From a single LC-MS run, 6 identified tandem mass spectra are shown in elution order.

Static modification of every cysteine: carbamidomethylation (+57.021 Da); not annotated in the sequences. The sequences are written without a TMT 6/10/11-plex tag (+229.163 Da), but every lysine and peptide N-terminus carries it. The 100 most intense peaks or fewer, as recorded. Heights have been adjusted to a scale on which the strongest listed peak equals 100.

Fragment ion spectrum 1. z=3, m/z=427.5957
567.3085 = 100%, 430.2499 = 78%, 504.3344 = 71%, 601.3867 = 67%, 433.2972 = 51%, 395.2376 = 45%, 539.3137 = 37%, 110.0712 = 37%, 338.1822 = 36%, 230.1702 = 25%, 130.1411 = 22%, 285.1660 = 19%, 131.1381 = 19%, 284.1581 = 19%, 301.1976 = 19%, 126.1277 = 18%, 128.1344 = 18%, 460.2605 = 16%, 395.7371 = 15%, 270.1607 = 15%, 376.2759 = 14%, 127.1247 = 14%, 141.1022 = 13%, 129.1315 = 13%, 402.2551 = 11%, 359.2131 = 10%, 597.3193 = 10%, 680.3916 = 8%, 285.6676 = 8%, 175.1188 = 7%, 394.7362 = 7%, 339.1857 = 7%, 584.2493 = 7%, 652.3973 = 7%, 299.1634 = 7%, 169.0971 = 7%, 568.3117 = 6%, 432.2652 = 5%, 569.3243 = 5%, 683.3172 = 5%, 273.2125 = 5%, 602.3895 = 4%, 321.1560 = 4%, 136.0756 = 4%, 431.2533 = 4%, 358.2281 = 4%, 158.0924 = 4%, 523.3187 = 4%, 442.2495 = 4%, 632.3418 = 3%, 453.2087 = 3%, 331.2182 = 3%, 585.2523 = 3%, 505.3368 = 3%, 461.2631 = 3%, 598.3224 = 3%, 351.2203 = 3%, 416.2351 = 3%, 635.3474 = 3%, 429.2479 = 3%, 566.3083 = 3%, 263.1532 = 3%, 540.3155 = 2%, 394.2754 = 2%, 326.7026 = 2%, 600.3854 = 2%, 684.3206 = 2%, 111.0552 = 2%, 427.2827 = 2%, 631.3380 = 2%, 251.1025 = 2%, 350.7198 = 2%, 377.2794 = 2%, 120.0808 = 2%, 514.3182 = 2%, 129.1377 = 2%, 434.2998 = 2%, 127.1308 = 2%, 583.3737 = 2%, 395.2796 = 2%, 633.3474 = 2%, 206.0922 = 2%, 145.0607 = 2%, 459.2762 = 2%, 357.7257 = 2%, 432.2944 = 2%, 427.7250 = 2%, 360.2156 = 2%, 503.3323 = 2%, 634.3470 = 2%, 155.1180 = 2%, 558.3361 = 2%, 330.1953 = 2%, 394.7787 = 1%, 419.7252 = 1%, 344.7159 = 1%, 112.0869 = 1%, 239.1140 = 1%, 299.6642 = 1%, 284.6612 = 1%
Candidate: AEHIPAGK
Match probability: 99%
Calculated monoisotopic mass: 1279.7654 Da
Mass error: -0.1 ppm
Measured neutral mass: 1279.765 Da
Order not fixed by the main ion series: A1-E2
Ion assignments:
376.2759  y1
433.2972  y2
504.3344  y3
601.3867  y4
301.1976  y4^2
430.2499  b2
567.3085  b3
284.1581  b3^2
680.3916  b4
583.3737  y4-H2O
273.2125  a1
402.2551  a2
539.3137  a3
652.3973  a4
141.1022  int PA-CO
169.0971  int PA
110.0712  immonium H
230.1702  cleaved tag
126.1277  tag reporter
127.1247  tag reporter
127.1308  tag reporter
128.1344  tag reporter
129.1315  tag reporter
129.1377  tag reporter
130.1411  tag reporter
131.1381  tag reporter
284.6612  b3^2 iso1
377.2794  y1 iso1
431.2533  b2 iso1
434.2998  y2 iso1
505.3368  y3 iso1
540.3155  a3 iso1
568.3117  b3 iso1
602.3895  y4 iso1

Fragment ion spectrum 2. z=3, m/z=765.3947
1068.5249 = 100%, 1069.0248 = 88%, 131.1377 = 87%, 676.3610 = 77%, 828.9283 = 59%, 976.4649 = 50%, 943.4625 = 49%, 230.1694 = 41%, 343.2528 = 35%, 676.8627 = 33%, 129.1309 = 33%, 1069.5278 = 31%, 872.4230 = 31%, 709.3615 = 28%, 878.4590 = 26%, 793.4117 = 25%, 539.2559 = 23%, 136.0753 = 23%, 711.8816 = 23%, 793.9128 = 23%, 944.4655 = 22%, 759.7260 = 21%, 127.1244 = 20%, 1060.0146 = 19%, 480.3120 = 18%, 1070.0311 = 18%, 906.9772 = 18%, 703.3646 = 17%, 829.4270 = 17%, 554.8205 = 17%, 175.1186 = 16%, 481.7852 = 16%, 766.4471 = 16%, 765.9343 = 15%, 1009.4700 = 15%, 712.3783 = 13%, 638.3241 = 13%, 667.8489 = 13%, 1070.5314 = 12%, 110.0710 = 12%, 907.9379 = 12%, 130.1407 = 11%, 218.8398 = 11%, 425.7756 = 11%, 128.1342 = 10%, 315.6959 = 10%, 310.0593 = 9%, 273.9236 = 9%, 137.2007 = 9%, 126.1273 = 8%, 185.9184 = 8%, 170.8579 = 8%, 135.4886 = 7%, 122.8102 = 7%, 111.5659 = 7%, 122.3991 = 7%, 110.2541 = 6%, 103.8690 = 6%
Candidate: LHITREEQDAYAVGSYGR
Match probability: 99%
Calculated monoisotopic mass: 2293.1654 Da
Mass error: -1.4 ppm
Measured neutral mass: 2293.162 Da
Order not fixed by the main ion series: I3-R5, Q8-D9, S15-G17
Ion assignments:
175.1186  y1
539.2559  y5
638.3241  y6
709.3615  y7
872.4230  y8
943.4625  y9
907.9379  y16^2
976.4649  y17^2
343.2528  b1
480.3120  b2
425.7756  b5^2
554.8205  b7^2
676.3610  b9^2
711.8816  b10^2
793.4117  b11^2
828.9283  b12^2
878.4590  b13^2
906.9772  b14^2
481.7852  b6-NH3^2
667.8489  b9-NH3^2
703.3646  b10-NH3^2
759.7260  prec-NH3^3
110.0710  immonium H
136.0753  immonium Y
230.1694  cleaved tag
126.1273  tag reporter
127.1244  tag reporter
128.1342  tag reporter
129.1309  tag reporter
130.1407  tag reporter
131.1377  tag reporter
676.8627  b9^2 iso1
712.3783  b10^2 iso1
793.9128  b11^2 iso1
829.4270  b12^2 iso1
944.4655  y9 iso1

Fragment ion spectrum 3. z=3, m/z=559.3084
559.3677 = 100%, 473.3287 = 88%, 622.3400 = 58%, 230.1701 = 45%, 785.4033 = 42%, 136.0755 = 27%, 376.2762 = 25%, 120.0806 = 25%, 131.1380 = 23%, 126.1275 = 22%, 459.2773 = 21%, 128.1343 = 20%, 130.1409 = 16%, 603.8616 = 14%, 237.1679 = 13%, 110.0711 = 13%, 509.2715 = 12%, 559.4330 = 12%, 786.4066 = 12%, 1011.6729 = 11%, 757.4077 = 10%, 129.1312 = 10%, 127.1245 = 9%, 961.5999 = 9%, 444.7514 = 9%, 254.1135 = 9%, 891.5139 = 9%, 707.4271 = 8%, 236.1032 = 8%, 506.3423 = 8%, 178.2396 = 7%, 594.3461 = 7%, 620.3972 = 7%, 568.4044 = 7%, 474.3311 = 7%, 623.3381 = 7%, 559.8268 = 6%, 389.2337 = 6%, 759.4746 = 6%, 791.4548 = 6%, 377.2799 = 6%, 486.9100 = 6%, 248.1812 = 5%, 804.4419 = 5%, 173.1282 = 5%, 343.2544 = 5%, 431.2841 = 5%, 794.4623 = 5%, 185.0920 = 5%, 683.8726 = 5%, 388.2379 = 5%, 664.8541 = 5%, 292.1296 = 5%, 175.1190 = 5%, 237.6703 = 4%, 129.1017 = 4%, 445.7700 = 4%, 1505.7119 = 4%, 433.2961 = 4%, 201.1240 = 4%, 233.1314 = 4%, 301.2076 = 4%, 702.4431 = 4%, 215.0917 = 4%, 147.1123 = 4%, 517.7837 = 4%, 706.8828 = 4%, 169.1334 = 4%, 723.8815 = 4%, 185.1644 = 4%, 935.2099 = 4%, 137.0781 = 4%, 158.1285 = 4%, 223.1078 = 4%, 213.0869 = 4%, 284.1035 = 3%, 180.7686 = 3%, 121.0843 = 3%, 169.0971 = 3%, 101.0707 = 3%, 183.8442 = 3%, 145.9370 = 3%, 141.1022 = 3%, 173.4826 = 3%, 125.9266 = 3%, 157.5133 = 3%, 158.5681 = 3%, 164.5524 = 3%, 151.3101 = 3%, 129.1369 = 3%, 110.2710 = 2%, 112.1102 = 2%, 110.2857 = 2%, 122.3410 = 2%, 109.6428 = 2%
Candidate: ASAYYPSSFPK
Match probability: 99%
Calculated monoisotopic mass: 1674.9023 Da
Mass error: +0.6 ppm
Measured neutral mass: 1674.903 Da
Order not fixed by the main ion series: none
Ion assignments:
376.2762  y1
473.3287  y2
237.1679  y2^2
620.3972  y3
707.4271  y4
794.4623  y5
891.5139  y6
301.2076  b1
388.2379  b2
459.2773  b3
622.3400  b4
785.4033  b5
431.2841  a3
594.3461  a4
757.4077  a5
185.0920  int PS
120.0806  immonium F
136.0755  immonium Y
230.1701  cleaved tag
126.1275  tag reporter
127.1245  tag reporter
128.1343  tag reporter
129.1312  tag reporter
129.1369  tag reporter
130.1409  tag reporter
131.1380  tag reporter
121.0843  immonium F iso1
137.0781  immonium Y iso1
237.6703  y2^2 iso1
377.2799  y1 iso1
474.3311  y2 iso1
623.3381  b4 iso1
786.4066  b5 iso1

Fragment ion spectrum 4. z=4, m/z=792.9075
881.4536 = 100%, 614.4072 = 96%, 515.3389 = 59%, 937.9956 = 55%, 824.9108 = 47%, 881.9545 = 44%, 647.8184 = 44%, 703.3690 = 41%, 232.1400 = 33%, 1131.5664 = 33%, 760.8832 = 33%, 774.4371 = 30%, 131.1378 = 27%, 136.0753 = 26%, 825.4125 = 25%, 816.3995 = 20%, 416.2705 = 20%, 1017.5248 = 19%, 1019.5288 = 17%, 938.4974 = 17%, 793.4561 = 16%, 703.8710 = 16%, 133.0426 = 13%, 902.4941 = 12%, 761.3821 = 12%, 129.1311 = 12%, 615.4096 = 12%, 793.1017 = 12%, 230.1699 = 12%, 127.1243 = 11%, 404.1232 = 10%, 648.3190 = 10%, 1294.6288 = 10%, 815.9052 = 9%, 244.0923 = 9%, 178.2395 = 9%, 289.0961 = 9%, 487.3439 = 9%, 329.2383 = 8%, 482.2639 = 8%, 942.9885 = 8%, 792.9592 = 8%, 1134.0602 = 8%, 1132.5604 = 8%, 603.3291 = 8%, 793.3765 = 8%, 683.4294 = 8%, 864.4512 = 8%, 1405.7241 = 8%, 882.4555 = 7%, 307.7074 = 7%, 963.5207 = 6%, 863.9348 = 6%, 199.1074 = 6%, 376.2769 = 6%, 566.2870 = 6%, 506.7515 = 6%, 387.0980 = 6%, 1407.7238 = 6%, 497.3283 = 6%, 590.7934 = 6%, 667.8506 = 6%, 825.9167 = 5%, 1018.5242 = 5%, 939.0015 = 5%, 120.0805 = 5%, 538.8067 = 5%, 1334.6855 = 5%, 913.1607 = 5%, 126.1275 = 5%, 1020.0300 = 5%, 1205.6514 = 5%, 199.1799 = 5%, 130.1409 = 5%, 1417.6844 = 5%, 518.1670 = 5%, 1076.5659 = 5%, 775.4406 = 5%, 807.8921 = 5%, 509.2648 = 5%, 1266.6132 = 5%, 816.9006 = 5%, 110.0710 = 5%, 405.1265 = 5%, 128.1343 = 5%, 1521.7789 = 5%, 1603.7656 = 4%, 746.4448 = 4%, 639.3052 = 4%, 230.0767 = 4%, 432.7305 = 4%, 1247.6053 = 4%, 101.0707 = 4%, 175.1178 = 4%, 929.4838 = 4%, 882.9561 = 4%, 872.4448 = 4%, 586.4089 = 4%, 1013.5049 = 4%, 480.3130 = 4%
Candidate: VSVVCQDNYIIQDAEEIVCKDGR
Match probability: 99%
Calculated monoisotopic mass: 3167.5997 Da
Mass error: +0.4 ppm
Measured neutral mass: 3167.601 Da
Order not fixed by the main ion series: C19-D21
Ion assignments:
175.1178  y1
232.1400  y2
864.4512  y5
432.7305  y5^2
963.5207  y6
482.2639  y6^2
538.8067  y7^2
1205.6514  y8
603.3291  y8^2
1334.6855  y9
667.8506  y9^2
1405.7241  y10
703.3690  y10^2
760.8832  y11^2
824.9108  y12^2
881.4536  y13^2
937.9956  y14^2
1019.5288  y15^2
1134.0602  y17^2
329.2383  b1
416.2705  b2
515.3389  b3
614.4072  b4
774.4371  b5
902.4941  b6
1017.5248  b7
1131.5664  b8
1294.6288  b9
1407.7238  b10
815.9052  y12-H2O^2
816.3995  y12-NH3^2
872.4448  y13-H2O^2
929.4838  y14-NH3^2
497.3283  b3-H2O
487.3439  a3
586.4089  a4
746.4448  a5
230.0767  int DN
244.0923  int QD
289.0961  int CQ
404.1232  int CQD
518.1670  int CQDN
101.0707  immonium Q
133.0426  immonium C(cam)
136.0753  immonium Y
230.1699  cleaved tag
126.1275  tag reporter
127.1243  tag reporter
128.1343  tag reporter
129.1311  tag reporter
130.1409  tag reporter
131.1378  tag reporter
405.1265  int CQD iso1
615.4096  b4 iso1
703.8710  y10^2 iso1
761.3821  y11^2 iso1
775.4406  b5 iso1
816.9006  y12-NH3^2 iso1
825.4125  y12^2 iso1
825.9167  y12^2 iso2
881.9545  y13^2 iso1
882.4555  y13^2 iso2
882.9561  y13^2 iso3
938.4974  y14^2 iso1
939.0015  y14^2 iso2
1018.5242  b7 iso1
1020.0300  y15^2 iso1
1132.5604  b8 iso1

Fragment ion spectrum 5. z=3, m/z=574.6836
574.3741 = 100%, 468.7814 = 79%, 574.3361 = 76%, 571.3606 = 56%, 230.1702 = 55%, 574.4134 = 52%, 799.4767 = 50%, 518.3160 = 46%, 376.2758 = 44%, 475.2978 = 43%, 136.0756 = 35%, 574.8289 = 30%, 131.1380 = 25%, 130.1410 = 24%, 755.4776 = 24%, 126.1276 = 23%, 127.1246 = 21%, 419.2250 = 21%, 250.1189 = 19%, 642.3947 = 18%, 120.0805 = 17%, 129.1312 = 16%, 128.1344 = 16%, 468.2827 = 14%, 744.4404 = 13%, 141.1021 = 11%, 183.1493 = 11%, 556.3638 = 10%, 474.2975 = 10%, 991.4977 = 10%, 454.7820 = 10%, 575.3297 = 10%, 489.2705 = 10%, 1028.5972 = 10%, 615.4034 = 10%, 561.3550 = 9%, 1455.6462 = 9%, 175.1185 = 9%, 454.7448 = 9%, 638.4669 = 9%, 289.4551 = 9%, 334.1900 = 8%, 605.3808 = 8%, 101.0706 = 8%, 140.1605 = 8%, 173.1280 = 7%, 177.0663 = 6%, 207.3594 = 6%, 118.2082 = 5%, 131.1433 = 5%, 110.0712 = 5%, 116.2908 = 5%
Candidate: VLELDPALAPIVSR
Match probability: 90%
Calculated monoisotopic mass: 1721.0290 Da
Mass error: -0.0 ppm
Measured neutral mass: 1721.029 Da
Order not fixed by the main ion series: V1-E3, L4-D5, P6-A7, A9-P10, I11-S13
Ion assignments:
175.1185  y1
474.2975  y4
642.3947  y6
755.4776  y7
571.3606  b3
799.4767  b5
230.1702  cleaved tag
126.1276  tag reporter
127.1246  tag reporter
128.1344  tag reporter
129.1312  tag reporter
130.1410  tag reporter
131.1380  tag reporter
131.1433  tag reporter

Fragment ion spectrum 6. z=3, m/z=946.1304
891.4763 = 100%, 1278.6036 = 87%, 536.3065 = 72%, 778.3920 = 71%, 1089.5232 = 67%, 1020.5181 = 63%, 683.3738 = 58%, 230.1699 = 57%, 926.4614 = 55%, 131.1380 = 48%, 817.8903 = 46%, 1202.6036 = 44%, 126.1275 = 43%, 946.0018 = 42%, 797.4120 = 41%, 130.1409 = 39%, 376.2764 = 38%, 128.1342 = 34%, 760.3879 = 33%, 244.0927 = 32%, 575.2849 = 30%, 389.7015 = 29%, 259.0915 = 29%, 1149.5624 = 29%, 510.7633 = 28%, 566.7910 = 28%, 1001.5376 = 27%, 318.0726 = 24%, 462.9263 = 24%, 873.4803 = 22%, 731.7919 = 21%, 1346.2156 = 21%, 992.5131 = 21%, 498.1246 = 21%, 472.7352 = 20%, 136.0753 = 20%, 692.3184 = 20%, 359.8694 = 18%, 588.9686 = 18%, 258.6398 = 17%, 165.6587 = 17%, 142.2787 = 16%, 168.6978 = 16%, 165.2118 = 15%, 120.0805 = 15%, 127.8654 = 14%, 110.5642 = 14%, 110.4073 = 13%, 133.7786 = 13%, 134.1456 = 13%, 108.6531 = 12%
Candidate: YQQELEEEINELYENFCK
Match probability: 99%
Calculated monoisotopic mass: 2835.3679 Da
Mass error: +0.5 ppm
Measured neutral mass: 2835.369 Da
Order not fixed by the main ion series: Y1-E4, I9-E11
Ion assignments:
376.2764  y1
536.3065  y2
683.3738  y3
797.4120  y4
926.4614  y5
1089.5232  y6
1202.6036  y7
778.3920  b4
891.4763  b5
1020.5181  b6
1149.5624  b7
1278.6036  b8
760.3879  b4-H2O
244.0927  int NE
259.0915  int EE
120.0805  immonium F
136.0753  immonium Y
230.1699  cleaved tag
126.1275  tag reporter
128.1342  tag reporter
130.1409  tag reporter
131.1380  tag reporter

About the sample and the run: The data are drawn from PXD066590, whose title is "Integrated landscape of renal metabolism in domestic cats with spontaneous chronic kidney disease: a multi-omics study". Sample: Felis catus. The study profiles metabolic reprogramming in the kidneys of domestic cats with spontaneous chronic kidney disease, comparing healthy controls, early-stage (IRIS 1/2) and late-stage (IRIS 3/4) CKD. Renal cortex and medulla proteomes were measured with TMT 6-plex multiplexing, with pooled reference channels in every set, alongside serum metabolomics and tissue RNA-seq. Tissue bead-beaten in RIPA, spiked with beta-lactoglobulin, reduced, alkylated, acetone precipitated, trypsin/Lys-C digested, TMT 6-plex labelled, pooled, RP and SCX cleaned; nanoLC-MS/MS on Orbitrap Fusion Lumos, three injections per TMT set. Experimental condition: material: kidney medulla. Protease for the digest: trypsin. Acquisition instrument: Orbitrap Fusion Lumos.